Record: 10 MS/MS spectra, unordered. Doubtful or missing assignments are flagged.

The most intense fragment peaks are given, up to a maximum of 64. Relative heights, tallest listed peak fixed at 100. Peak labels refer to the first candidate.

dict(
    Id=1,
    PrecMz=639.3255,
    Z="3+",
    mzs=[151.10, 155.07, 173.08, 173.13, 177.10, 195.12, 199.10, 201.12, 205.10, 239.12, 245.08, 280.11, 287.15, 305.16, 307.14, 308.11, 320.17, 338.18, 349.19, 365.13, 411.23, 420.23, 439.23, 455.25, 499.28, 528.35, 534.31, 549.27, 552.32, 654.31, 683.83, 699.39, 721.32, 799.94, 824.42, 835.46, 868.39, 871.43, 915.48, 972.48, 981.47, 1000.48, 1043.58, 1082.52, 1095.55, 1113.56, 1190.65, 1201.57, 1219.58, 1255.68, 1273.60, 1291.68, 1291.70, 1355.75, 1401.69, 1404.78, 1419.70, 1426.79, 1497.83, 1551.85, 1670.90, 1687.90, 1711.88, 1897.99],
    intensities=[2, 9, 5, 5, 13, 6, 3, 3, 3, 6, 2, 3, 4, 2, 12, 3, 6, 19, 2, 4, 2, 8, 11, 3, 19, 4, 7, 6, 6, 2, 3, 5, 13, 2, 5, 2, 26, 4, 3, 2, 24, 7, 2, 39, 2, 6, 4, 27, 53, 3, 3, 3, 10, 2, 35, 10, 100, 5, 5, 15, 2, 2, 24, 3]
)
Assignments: y4 = 528.35, y7 = 915.48, y8 = 1043.58, y9 = 1190.65, y10 = 1291.68, y11 = 1404.78, y12 = 1551.85, y13 = 1711.88, b2 = 205.10, b3 = 365.13, a2 = 177.10
Top candidate: GFC[Carbamidomethyl]FITFKEEEPVK[Carbamidomethyl]K
Assignment confidence: 0.30
Other possibilities: GFC[Carbamidomethyl]FITFKEEEPVKK[Carbamidomethyl] (0.05); other (0.65)
The peaks do not settle the modification site.

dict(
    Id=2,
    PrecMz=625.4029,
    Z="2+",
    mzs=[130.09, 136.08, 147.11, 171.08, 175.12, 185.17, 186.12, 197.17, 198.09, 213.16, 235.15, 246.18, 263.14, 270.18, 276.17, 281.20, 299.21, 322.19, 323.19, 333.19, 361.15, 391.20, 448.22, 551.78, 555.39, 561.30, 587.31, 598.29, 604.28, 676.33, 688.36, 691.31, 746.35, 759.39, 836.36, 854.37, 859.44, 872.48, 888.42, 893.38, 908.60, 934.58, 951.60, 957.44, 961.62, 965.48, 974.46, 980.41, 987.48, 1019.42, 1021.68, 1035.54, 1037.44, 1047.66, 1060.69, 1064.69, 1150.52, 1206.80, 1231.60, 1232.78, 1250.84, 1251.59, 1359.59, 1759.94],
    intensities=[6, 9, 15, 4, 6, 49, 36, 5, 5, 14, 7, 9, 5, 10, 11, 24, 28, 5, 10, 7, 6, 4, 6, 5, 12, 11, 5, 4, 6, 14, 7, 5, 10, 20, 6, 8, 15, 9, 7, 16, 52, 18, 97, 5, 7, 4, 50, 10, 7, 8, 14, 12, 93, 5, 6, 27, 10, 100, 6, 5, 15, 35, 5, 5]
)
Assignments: y1 = 147.11, y2 = 246.18, y5 = 555.39, y8 = 951.60, y9 = 1064.69, b2 = 186.12, b3 = 299.21, y1-NH3 = 130.09, y8-NH3 = 934.58, y9-NH3 = 1047.66, b3-H2O = 281.20
Top candidate: GKLPK[Carbamyl]QPVIVK
Assignment confidence: 0.85
Other possibilities: other (0.15)
Mods: carbamylation on K5
Precursor mass error: -0.4 ppm
Share of listed intensity explained: 27%
Bond coverage: 5 of 10
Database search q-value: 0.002

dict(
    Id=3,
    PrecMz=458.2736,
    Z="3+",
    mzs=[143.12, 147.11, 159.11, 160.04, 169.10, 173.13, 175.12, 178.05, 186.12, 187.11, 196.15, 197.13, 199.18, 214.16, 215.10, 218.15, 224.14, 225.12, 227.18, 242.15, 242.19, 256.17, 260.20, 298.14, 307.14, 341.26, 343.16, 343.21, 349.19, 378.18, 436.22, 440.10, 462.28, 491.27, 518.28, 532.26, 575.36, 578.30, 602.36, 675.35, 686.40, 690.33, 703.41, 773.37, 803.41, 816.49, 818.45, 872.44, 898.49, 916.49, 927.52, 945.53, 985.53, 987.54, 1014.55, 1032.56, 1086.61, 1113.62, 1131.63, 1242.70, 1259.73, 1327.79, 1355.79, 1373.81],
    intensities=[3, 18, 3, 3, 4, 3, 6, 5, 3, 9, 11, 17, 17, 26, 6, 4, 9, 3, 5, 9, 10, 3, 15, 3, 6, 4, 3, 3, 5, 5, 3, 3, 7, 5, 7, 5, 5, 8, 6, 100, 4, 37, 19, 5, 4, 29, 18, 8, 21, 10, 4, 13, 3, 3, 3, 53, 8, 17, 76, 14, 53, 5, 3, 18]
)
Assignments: y1 = 147.11, y2 = 260.20, y4 = 518.28, y6 = 816.49, y7 = 945.53, y8 = 1032.56, y9 = 1131.63, y10 = 1259.73, b2 = 242.19, b3 = 341.26, b9 = 1113.62, y7-H2O = 927.52, y8-H2O = 1014.55, y10-NH3 = 1242.70, internal VS-CO = 159.11, internal VS-H2O = 169.10, internal VS = 187.11
Top candidate: LKVSELK[Carbamidomethyl]EELK
Assignment confidence: 0.75
Other possibilities: other (0.25)

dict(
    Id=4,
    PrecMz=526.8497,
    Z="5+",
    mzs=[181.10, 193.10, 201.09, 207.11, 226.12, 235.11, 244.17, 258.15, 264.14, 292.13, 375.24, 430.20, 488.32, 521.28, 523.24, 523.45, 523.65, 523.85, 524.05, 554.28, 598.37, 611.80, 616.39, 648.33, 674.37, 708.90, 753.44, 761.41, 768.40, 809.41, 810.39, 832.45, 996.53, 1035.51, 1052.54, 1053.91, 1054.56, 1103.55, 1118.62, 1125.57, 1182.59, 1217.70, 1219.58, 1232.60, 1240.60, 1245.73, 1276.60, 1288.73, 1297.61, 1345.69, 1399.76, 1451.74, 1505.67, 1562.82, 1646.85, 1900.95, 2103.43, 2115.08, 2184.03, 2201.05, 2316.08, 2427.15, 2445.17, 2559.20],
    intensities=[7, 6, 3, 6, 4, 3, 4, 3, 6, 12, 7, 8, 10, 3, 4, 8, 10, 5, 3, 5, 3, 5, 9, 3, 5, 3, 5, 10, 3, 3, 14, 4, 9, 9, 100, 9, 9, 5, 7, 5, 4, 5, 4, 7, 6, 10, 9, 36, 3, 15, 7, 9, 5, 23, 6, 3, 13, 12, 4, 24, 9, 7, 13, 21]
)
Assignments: y3 = 375.24, y4 = 488.32, y6 = 753.44, y8 = 996.53, y9 = 1125.57, y10 = 1240.60, y17 = 2201.05, y18 = 2316.08, y20 = 2559.20, b4 = 430.20, b10 = 1276.60, b12 = 1505.67, y5-H2O = 598.37, y9-H2O(2+) = 554.28, y10-H2O(2+) = 611.80, y17-NH3 = 2184.03, y19-NH3 = 2427.15, b8-NH3(2+) = 523.24, prec-NH3(5+) = 523.45, prec-NH3(5+) isotope = 523.65, prec-NH3(5+) 2nd isotope = 523.85, prec-NH3(5+) 3rd isotope = 524.05
Top candidate: ADKDYHFK[Carbamidomethyl]VDNDENEHQLSLR
Assignment confidence: 0.35
Other possibilities: ADKDYH[Carbamidomethyl]FKVDNDENEHQLSLR (0.25); ADKDYHFKVD[Carbamidomethyl]NDENEHQLSLR (0.05); other (0.35)
The peaks do not settle the modification site.

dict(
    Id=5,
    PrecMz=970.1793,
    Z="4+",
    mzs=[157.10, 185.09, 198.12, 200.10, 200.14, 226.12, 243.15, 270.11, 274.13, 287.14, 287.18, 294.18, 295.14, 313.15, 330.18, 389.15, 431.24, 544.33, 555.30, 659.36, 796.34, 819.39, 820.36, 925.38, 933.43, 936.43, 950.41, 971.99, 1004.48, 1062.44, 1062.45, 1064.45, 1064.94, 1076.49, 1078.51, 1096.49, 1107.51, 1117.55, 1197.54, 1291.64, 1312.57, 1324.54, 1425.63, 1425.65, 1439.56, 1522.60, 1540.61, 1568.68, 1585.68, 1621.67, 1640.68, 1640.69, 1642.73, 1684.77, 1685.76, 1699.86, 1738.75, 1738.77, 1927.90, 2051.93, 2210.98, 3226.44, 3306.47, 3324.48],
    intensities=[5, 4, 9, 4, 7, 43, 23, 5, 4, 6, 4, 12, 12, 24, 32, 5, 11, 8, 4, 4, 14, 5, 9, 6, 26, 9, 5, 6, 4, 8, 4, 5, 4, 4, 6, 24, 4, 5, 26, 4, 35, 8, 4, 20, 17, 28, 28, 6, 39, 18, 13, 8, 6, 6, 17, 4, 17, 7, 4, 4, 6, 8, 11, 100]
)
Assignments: y2 = 294.18, y3 = 431.24, y4 = 544.33, y5 = 659.36, y6 = 819.39, y7 = 933.43, y8 = 1096.49, y9 = 1197.54, y10 = 1312.57, y11 = 1425.65, y12 = 1585.68, y13 = 1684.77, b2 = 243.15, b3 = 330.18, b5 = 555.30, b2-NH3 = 226.12, b3-NH3 = 313.15, internal SP-CO = 157.10, internal SP = 185.09, internal C[Carbamidomethyl]L = 274.13, internal C[Carbamidomethyl]LD = 389.15
Top candidate: AK[Carbamyl]SPQPPVEEEDEHFDDTVVC[Carbamidomethyl]LDTYNC[Carbamidomethyl]DLHFK
Assignment confidence: 0.35
Other possibilities: other (0.65)

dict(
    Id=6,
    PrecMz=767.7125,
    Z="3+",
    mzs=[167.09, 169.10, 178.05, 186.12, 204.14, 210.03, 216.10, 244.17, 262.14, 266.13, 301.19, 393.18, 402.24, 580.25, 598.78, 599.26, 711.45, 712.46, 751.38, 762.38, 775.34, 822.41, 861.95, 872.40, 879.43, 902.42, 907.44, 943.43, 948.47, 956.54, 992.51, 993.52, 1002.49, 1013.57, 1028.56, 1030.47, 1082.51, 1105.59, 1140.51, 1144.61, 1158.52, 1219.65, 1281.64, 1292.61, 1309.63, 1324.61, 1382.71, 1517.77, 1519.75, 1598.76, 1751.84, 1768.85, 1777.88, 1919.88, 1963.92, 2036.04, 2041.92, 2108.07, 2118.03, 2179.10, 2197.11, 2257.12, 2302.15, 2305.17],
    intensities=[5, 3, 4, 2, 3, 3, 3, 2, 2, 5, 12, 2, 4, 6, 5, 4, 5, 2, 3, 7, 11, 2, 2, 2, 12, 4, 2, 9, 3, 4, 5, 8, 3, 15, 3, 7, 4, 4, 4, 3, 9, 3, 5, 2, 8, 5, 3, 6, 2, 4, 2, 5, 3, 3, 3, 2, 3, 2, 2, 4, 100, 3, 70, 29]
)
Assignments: y2 = 262.14, y3 = 393.18, y7 = 822.41, y8 = 879.43, y9 = 992.51, y10 = 1105.59, y11 = 1219.65, y12 = 1382.71, b9 = 1082.51, b10(2+) = 598.78, b11 = 1309.63, y17-H2O(2+) = 1002.49, b8-NH3 = 902.42, b11-NH3 = 1292.61, b16-H2O = 1777.88, a11 = 1281.64
Top candidate: HAAENPGK[Glutaryl]YNILGTNTIMDK
Assignment confidence: 0.35
Other possibilities: other (0.65)

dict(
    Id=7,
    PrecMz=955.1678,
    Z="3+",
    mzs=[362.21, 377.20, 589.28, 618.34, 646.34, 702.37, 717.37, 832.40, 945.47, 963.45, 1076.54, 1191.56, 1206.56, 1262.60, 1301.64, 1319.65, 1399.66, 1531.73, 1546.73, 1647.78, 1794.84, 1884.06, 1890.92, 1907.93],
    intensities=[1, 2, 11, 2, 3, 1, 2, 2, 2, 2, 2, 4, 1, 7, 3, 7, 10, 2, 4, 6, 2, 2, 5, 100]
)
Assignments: y16 = 1884.06
Top candidate: GSGTGIYSNAAPPPVTYQGNLYRPLLR isolated at M+1
Assignment confidence: 0.20
Other possibilities: TFITREQLNSLLKTYNIFYENQK (0.10); other (0.70)
Different peptides fit this precursor.

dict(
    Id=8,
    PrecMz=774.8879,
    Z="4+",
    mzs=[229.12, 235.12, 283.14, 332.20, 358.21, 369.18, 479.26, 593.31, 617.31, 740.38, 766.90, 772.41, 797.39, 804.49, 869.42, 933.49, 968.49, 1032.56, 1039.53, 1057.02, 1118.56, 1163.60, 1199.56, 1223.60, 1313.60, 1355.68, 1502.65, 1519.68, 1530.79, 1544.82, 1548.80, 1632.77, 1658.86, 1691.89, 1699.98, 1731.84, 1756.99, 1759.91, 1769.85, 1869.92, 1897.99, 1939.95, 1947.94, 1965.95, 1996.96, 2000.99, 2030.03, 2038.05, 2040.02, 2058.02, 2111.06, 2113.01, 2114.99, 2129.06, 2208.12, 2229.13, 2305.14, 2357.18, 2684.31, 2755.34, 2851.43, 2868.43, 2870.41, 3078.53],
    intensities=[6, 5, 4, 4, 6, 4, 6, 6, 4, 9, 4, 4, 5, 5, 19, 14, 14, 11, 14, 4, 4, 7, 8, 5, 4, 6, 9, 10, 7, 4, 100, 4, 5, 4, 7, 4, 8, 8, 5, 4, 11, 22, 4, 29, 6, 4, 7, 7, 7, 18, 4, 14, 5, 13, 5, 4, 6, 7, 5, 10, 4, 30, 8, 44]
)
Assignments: y3 = 332.20, y4 = 479.26, y6 = 740.38, y7 = 869.42, y8 = 968.49, y9 = 1039.53, y10 = 1199.56, y11 = 1313.60, y22 = 2684.31, y23 = 2755.34, y24 = 2868.43, b2 = 229.12, b16 = 1897.99, b17 = 2058.02, b18 = 2129.06, b20 = 2357.18, y24-NH3 = 2851.43, b17-H2O = 2040.02, b18-H2O = 2111.06, a17 = 2030.03, internal PLF = 358.21
Top candidate: EVLAGRPLFPH[Carbamidomethyl]VLC[Carbamidomethyl]HNC[Carbamidomethyl]AVEFNFGQK
Assignment confidence: 0.15
Other possibilities: EVLAGRPLFPHVLC[Carbamidomethyl]H[Carbamidomethyl]NC[Carbamidomethyl]AVEFNFGQK (0.15); [Carbamidomethyl]-EVLAGRPLFPHVLC[Carbamidomethyl]HNC[Carbamidomethyl]AVEFNFGQK (0.05); other (0.65)
The peaks do not settle the modification site.

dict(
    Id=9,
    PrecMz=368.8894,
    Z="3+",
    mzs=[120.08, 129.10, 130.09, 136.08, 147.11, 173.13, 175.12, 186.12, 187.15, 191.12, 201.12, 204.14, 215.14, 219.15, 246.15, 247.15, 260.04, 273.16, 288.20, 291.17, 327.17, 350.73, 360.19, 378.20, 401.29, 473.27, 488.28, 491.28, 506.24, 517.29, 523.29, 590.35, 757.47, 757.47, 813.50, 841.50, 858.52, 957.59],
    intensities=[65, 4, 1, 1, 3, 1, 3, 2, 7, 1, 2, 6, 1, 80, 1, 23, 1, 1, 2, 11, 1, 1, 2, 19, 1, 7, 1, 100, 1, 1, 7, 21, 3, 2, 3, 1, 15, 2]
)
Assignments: y1 = 175.12, y2 = 288.20, y3 = 401.29, y5(2+) = 350.73, y6 = 757.47, y7 = 858.52, y8 = 957.59, b2 = 247.15, y7-NH3 = 841.50, a2 = 219.15, internal VT-CO = 173.13, internal VT = 201.12, immonium F = 120.08
Top candidate: FVTGNK[Carbamidomethyl]ILR
Assignment confidence: 0.75
Other possibilities: other (0.25)

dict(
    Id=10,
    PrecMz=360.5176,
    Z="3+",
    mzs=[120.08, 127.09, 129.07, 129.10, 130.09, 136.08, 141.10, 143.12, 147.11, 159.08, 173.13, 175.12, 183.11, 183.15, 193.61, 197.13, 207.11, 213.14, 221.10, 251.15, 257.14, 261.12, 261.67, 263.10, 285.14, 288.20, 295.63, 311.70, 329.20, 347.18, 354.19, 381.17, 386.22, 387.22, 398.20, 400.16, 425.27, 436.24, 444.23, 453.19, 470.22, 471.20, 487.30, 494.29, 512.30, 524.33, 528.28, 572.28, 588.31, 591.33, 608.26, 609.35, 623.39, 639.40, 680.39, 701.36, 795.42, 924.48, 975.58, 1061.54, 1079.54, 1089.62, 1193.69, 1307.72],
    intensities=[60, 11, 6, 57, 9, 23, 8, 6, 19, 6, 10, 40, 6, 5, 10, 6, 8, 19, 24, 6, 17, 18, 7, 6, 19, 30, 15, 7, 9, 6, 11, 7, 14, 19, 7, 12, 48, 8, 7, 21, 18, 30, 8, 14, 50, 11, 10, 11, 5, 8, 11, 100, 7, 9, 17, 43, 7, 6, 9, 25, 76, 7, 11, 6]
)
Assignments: y1 = 175.12, y2 = 288.20, y3 = 425.27, y3(2+) = 213.14, y4 = 512.30, y5 = 609.35, y6 = 680.39, y7 = 795.42, b2 = 285.14, b3 = 400.16, b4 = 471.20, y4-H2O = 494.29, b4-H2O = 453.19, a2 = 257.14, prec = 1079.54, internal HI = 251.15, internal FN[Deamidated] = 263.10, immonium F = 120.08
Top candidate: HFN[Deamidated]APSHIR
Assignment confidence: 0.99
Mods: deamidation on N3
Precursor mass error: +0.1 ppm
Share of listed intensity explained: 51%
Bond coverage: 7 of 8
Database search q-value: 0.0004

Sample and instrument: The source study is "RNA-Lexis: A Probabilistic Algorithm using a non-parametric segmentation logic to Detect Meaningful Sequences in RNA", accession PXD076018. Derived from Homo sapiens. Digestion: trypsin. The spectra were recorded on Orbitrap Exploris 480. Fragment m/z values are singly charged equivalents where a charge could be assigned, and as recorded otherwise.